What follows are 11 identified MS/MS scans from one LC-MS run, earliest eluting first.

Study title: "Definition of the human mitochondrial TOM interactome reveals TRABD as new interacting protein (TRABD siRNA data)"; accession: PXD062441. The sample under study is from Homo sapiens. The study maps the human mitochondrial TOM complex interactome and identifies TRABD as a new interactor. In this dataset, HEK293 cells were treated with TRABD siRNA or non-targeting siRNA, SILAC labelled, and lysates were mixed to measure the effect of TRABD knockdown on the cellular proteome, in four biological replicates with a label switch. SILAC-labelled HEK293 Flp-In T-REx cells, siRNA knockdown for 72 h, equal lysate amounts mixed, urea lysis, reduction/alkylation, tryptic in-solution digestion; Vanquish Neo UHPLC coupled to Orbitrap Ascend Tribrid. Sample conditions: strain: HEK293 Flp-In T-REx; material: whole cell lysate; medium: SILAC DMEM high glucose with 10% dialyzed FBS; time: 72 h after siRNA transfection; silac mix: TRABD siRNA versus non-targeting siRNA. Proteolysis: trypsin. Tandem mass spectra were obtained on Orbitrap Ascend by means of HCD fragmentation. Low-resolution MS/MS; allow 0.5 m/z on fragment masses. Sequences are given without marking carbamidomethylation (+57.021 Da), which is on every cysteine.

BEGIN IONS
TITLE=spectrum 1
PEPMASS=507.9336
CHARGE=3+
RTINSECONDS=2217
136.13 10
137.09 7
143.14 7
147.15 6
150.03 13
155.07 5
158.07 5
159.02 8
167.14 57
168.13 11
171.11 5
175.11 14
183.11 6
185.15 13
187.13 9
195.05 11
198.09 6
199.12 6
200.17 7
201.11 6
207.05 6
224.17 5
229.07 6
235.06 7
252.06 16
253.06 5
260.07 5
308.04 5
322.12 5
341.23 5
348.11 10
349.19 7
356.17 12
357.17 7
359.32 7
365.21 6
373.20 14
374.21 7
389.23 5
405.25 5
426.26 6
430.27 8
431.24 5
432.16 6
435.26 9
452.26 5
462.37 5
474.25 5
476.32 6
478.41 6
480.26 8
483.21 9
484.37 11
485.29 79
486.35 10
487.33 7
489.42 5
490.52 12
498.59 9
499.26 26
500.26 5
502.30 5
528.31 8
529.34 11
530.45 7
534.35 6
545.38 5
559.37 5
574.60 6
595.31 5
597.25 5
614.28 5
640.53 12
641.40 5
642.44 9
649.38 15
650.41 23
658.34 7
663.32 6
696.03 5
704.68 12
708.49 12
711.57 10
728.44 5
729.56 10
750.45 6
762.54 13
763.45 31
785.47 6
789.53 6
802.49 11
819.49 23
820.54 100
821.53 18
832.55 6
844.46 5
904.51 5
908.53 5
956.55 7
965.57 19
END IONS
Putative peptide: LDNTLGGTSEVIHR(+10) (high)
Monoisotopic mass: 1520.7822 Da; Protein: Paired amphipathic helix protein Sin3a (SIN3A, Q96ST3); Location: 653-666
Labelled peaks:
- y(1)-H2O, 167.14
- y(1), 185.15
- b(2), 229.07
- y(2), 322.12
- b(9)(2+), 430.27
- y(3), 435.26
- y(9)(2+), 483.21
- a(5), 529.34
- y(4), 534.35
- b(6), 614.28
- y(5), 663.32
- y(6), 750.45
- y(8), 908.53
- y(9), 965.57

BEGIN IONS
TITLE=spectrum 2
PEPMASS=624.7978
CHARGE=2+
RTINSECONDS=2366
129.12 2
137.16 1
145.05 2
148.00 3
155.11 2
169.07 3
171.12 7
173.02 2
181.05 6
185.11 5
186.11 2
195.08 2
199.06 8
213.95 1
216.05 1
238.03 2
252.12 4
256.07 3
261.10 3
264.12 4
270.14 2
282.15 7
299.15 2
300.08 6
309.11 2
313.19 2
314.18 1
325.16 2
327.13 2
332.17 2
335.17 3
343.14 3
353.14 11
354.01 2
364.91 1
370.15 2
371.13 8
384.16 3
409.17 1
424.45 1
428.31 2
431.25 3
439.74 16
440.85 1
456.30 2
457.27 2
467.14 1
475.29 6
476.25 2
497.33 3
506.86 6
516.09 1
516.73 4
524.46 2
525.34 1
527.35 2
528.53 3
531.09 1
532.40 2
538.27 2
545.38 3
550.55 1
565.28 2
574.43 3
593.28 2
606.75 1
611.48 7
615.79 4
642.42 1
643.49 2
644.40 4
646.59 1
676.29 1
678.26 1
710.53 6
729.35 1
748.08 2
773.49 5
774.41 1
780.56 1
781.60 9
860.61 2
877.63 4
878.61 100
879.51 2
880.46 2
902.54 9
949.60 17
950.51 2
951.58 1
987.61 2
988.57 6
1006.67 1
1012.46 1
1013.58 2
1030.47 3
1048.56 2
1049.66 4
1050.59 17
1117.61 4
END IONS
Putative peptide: MSQEEVNVFR(+10) (high)
Monoisotopic mass: 1247.5844 Da; Protein: Probable ATP-dependent RNA helicase DDX46 (DDX46, Q7L014); Location: 345-354
Labelled peaks:
- y(1), 185.11
- y(2), 332.17
- y(3), 431.25
- y(4)-H2O, 527.35
- y(4), 545.38
- y(5), 644.40
- y(6), 773.49
- y(6) M+1, 774.41
- y(7), 902.54
- y(8), 1030.47
- y(9), 1117.61

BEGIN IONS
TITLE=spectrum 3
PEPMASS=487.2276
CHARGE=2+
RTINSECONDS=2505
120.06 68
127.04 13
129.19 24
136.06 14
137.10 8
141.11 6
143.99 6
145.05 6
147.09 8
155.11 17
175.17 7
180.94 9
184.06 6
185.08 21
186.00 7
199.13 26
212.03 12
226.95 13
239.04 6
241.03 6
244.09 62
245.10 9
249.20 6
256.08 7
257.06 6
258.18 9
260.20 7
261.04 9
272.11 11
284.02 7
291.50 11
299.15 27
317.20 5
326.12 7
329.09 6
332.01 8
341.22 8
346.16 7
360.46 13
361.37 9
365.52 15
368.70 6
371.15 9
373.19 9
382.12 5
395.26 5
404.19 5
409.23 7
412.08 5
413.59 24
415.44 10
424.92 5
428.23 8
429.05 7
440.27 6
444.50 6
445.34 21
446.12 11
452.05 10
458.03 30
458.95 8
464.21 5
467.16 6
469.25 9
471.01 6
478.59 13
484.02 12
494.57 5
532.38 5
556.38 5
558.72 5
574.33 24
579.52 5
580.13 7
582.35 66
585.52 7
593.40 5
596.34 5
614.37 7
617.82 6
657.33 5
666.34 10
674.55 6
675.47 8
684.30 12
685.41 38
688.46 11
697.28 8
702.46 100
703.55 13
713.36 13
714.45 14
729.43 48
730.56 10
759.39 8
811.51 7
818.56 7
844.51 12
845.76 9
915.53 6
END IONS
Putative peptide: EDFPWSGK(+8) (very high)
Monoisotopic mass: 972.4432 Da; Protein: ATP-dependent DNA helicase Q1 (RECQL, P46063); Location: 71-78
Labelled peaks:
- imm F, 120.06
- y(1), 155.11
- y(2), 212.03
- b(2)-H2O, 226.95
- y(3), 299.15
- y(4)-H2O, 467.16
- y(5), 582.35
- b(5)-H2O, 657.33
- b(5), 675.47
- y(6), 729.43
- y(6) M+1, 730.56
- y(7), 844.51

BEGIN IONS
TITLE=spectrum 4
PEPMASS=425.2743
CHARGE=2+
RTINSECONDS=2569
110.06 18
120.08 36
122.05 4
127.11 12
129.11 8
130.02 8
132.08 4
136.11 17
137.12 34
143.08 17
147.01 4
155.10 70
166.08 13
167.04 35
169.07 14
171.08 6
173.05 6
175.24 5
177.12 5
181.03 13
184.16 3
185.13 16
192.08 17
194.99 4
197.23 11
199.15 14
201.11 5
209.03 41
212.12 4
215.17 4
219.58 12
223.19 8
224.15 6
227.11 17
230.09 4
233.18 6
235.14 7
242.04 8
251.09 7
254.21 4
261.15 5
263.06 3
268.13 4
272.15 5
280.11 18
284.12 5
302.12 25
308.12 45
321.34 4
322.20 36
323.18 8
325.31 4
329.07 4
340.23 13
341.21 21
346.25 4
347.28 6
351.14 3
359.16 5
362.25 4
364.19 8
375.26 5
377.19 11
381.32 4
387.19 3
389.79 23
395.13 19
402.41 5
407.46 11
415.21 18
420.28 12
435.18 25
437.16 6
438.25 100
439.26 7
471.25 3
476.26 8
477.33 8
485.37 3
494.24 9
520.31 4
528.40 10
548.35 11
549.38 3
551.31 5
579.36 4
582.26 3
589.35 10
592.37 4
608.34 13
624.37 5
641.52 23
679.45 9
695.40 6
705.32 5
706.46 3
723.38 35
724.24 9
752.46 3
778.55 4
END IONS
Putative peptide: AHLILFK(+8) (very high)
Monoisotopic mass: 848.5364 Da
Labelled peaks:
- imm H, 110.06
- imm F, 120.08
- y(1)-H2O, 137.12
- y(1), 155.10
- a(2), 181.03
- b(2), 209.03
- y(2)-H2O, 284.12
- y(2), 302.12
- b(3), 322.20
- y(6)(2+), 389.79
- y(3), 415.21
- b(4), 435.18
- a(5), 520.31
- y(4), 528.40
- b(5), 548.35
- b(5) M+1, 549.38
- y(5)-NH3, 624.37
- y(5), 641.52
- b(6), 695.40

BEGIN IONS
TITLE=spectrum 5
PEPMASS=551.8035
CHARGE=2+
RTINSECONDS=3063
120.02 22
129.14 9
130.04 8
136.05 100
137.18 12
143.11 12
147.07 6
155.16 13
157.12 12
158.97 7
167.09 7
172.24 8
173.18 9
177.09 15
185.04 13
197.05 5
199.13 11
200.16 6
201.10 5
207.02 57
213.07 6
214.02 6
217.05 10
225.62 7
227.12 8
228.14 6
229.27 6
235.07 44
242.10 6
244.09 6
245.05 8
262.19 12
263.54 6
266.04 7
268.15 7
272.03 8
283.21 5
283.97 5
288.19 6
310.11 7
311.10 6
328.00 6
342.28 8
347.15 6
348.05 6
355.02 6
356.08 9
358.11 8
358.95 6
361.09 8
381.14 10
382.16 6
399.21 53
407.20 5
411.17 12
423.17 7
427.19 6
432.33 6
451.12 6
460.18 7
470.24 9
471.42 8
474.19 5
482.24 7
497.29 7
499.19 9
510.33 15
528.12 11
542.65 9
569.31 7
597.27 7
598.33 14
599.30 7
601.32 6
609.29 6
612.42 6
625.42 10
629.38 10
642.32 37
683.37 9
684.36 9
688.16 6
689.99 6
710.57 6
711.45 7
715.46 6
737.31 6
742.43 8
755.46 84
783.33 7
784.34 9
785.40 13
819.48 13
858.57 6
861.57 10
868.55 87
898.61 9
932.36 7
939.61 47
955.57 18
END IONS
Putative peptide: YAILNEPFK(+8) (very high)
Monoisotopic mass: 1101.5950 Da; Protein: Chromodomain-helicase-DNA-binding protein 4 (CHD4, Q14839); Location: 1758-1766
Labelled peaks:
- imm F, 120.02
- y(1), 155.16
- a(2), 207.02
- b(2)-H2O, 217.05
- b(2), 235.07
- y(3), 399.21
- y(8)(2+), 470.24
- y(4)-H2O, 510.33
- y(5), 642.32
- y(6), 755.46
- b(7)-H2O, 783.33
- b(7)-NH3, 784.34
- y(7), 868.55
- y(8), 939.61

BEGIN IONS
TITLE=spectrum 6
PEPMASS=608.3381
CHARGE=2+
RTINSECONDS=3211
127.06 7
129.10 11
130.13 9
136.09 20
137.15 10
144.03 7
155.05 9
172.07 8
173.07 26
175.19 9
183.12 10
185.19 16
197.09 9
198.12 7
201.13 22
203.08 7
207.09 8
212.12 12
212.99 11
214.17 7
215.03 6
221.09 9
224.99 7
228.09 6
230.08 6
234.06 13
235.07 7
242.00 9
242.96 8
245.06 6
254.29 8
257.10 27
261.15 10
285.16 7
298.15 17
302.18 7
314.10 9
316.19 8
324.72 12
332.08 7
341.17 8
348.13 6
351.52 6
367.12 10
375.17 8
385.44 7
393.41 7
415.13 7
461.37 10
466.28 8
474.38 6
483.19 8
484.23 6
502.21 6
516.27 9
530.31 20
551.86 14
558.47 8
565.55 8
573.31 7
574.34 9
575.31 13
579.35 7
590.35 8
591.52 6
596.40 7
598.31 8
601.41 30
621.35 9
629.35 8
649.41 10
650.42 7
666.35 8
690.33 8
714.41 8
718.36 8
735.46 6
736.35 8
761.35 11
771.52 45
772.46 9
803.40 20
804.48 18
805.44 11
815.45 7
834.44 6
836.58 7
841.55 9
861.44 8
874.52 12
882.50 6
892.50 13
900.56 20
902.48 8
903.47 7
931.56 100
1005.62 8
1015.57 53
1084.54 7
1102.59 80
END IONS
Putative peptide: ISDEGIAYLVK(+8) (very high)
Monoisotopic mass: 1214.6638 Da; Protein: Replication factor C subunit 4 (RFC4, P35249); Location: 222-232
Labelled peaks:
- imm Y, 136.09
- y(1), 155.05
- a(2), 173.07
- b(2)-H2O, 183.12
- b(2), 201.13
- y(2), 254.29
- b(3)-H2O, 298.15
- b(3), 316.19
- b(5), 502.21
- y(4), 530.31
- y(10)(2+), 551.86
- y(5), 601.41
- y(6), 714.41
- y(7), 771.52
- y(7) M+1, 772.46
- y(8)-H2O, 882.50
- y(8), 900.56
- y(9), 1015.57
- y(10)-H2O, 1084.54
- y(10), 1102.59

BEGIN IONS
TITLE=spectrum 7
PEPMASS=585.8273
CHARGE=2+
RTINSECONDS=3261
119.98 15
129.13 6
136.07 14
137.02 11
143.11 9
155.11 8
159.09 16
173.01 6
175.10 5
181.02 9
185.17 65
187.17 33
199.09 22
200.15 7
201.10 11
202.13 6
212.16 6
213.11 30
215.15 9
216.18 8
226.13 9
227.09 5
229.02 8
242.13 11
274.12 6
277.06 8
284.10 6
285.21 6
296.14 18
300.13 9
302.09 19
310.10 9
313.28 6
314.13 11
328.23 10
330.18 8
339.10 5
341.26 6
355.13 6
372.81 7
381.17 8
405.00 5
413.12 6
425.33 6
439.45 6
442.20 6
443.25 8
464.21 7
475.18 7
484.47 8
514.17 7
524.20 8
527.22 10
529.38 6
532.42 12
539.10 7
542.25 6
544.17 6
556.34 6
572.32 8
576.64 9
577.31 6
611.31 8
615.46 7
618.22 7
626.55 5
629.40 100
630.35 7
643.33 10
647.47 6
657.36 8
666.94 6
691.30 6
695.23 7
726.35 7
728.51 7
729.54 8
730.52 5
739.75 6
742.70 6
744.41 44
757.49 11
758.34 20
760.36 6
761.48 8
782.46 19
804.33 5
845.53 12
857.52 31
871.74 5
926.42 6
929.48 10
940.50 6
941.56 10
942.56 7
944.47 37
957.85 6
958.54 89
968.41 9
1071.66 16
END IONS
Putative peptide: VLTIDPTEFK(+8) (very high)
Monoisotopic mass: 1169.6423 Da; Protein: Coatomer subunit alpha (COPA, P53621); Location: 589-598
Labelled peaks:
- imm F, 119.98
- y(1), 155.11
- a(2), 185.17
- b(2), 213.11
- y(2), 302.09
- b(3), 314.13
- y(4), 532.42
- y(5), 629.40
- y(5) M+1, 630.35
- y(6)-H2O, 726.35
- y(6), 744.41
- y(7), 857.52
- y(8)-H2O, 940.50
- y(8)-NH3, 941.56
- y(8)-NH3 M+1, 942.56
- y(8), 958.54
- y(9), 1071.66

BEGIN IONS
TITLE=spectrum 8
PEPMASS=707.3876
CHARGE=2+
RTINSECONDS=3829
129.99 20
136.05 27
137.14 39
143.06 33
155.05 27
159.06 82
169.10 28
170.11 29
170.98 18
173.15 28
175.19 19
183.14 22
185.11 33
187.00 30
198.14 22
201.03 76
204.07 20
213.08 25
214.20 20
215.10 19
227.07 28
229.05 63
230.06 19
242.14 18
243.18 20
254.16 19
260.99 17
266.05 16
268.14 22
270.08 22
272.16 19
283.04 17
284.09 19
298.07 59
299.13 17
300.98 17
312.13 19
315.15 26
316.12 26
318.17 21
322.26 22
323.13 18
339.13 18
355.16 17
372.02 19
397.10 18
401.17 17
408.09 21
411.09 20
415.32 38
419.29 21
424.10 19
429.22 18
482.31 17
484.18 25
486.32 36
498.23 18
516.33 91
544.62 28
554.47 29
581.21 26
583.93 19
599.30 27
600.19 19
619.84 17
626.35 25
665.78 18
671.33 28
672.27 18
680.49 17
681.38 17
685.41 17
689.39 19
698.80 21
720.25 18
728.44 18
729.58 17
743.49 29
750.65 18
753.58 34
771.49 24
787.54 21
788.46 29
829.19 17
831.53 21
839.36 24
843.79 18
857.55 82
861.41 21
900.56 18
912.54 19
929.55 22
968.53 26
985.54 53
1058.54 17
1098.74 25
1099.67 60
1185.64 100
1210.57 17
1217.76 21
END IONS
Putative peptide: VESLQEEIAFLK(+8) (very high)
Monoisotopic mass: 1412.7642 Da; Protein: Vimentin (VIM, P08670); Location: 224-235
Labelled peaks:
- y(1)-H2O, 137.14
- y(1), 155.05
- a(2), 201.03
- b(2), 229.05
- y(2), 268.14
- b(3)-H2O, 298.07
- b(3), 316.12
- y(3), 415.32
- b(4), 429.22
- y(4), 486.32
- y(5), 599.30
- y(6), 728.44
- y(7), 857.55
- y(8)-NH3, 968.53
- y(8), 985.54
- y(9), 1098.74
- y(10), 1185.64

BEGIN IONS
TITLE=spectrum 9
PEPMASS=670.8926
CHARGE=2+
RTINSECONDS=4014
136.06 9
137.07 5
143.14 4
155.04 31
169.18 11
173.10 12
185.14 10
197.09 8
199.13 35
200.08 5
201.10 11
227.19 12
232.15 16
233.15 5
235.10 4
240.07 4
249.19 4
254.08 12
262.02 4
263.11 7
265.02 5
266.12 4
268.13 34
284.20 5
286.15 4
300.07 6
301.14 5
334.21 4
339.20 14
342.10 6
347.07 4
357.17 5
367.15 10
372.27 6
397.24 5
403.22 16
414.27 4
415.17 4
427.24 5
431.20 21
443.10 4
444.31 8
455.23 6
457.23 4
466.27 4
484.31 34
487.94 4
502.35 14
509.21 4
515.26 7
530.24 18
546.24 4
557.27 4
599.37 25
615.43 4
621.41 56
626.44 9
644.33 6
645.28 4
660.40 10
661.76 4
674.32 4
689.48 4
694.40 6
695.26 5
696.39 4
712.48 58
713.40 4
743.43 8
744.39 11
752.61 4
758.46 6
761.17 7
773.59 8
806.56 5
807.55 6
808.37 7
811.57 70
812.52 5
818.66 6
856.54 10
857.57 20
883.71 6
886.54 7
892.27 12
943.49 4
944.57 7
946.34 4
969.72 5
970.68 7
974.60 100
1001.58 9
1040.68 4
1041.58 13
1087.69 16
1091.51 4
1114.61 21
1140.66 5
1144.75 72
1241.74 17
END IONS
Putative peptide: VPGLYVIDSIVR(+10) (very high)
Monoisotopic mass: 1339.7739 Da
Labelled peaks:
- imm Y, 136.06
- a(2), 169.18
- y(1), 185.14
- b(2), 197.09
- b(3), 254.08
- y(2), 284.20
- a(4), 339.20
- b(4), 367.15
- y(4), 484.31
- a(5), 502.35
- b(5), 530.24
- y(5), 599.37
- y(11)(2+), 621.41
- y(6)-H2O, 694.40
- y(6), 712.48
- y(6) M+1, 713.40
- y(7), 811.57
- y(7) M+1, 812.52
- b(8), 857.57
- b(9), 944.57
- y(8), 974.60
- y(9), 1087.69
- y(10), 1144.75
- y(11), 1241.74

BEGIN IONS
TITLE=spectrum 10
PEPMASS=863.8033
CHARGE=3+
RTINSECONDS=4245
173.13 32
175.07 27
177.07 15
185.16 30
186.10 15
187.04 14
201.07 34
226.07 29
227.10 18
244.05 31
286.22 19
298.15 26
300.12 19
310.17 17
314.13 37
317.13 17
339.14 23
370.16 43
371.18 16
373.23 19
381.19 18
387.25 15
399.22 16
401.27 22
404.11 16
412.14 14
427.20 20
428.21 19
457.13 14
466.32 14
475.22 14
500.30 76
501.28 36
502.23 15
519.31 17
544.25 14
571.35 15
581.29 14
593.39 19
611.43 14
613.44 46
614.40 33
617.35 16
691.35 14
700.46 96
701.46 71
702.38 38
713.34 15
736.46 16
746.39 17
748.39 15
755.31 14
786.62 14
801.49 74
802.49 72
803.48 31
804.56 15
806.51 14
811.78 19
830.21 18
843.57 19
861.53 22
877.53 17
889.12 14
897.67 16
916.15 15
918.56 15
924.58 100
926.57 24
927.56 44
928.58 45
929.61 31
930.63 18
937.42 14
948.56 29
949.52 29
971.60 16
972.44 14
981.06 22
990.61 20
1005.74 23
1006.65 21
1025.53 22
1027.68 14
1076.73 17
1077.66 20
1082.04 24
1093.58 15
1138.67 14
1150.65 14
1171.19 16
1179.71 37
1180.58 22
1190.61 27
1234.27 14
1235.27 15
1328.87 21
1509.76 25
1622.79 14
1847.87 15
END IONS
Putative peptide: SLLLTTIPQIGSTEWSETLHNLK(+8) (high)
Monoisotopic mass: 2588.3941 Da; Protein: S-methyl-5'-thioadenosine phosphorylase (MTAP, Q13126); Location: 249-271
Labelled peaks:
- a(2), 173.13
- b(2), 201.07
- a(3), 286.22
- b(3), 314.13
- a(4), 399.22
- b(4), 427.20
- y(4), 519.31
- y(13)(2+), 755.31
- y(14)(2+) or b(15)-H2O(2+), 811.78
- y(16)(2+), 924.58
- y(8), 949.52
- y(17)(2+), 981.06
- y(19)(2+), 1082.04
- y(20)(2+), 1138.67
- y(13), 1509.76
- y(14), 1622.79
- y(16), 1847.87

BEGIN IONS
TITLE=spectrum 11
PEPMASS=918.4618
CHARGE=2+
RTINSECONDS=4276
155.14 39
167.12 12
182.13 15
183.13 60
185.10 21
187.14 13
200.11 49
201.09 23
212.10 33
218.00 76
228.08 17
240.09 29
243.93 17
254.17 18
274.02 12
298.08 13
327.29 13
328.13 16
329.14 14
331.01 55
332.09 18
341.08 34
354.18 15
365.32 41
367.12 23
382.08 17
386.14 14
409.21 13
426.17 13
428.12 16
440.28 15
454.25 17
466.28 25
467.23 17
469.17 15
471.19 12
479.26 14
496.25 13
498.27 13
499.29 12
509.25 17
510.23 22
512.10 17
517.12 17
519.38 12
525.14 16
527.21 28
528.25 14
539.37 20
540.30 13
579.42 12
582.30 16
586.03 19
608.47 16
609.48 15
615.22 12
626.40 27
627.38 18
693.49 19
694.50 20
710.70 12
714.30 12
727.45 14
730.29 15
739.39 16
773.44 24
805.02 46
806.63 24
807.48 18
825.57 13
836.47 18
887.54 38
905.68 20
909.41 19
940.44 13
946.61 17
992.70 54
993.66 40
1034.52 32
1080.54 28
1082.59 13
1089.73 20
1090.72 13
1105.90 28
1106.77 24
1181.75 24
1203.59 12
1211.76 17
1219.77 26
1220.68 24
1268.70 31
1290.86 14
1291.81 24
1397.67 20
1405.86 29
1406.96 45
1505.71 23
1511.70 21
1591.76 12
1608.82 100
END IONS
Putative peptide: QVPNESFFNFFNPLK(+8) (very high)
Monoisotopic mass: 1834.9134 Da; Protein: Nucleosome assembly protein 1-like 4 (NAP1L4, Q99733); Location: 283-297
Labelled peaks:
- y(1), 155.14
- a(2), 200.11
- b(2), 228.08
- y(3), 365.32
- y(4), 479.26
- y(5)-H2O, 608.47
- y(5), 626.40
- y(6), 773.44
- y(13)(2+), 805.02
- y(7), 887.54
- precursor-H2O(2+), 909.41
- y(8), 1034.52
- y(9), 1181.75
- y(10), 1268.70
- y(11), 1397.67
- y(12), 1511.70
- y(13)-NH3, 1591.76
- y(13), 1608.82